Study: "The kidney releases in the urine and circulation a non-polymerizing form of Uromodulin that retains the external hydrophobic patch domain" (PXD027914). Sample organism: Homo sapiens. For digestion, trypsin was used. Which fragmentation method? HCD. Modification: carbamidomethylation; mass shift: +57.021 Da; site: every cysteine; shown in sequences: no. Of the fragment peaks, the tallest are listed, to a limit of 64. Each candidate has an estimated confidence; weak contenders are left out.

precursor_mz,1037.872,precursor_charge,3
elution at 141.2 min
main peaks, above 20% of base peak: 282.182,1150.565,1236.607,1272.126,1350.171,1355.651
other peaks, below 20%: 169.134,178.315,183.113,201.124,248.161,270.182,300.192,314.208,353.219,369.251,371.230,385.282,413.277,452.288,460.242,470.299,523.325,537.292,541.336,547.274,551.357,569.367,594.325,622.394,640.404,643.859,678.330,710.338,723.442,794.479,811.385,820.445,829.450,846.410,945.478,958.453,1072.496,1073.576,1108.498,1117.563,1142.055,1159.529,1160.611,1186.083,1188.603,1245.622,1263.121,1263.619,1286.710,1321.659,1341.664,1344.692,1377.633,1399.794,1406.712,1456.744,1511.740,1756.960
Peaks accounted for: none made
Proposed sequence: unidentified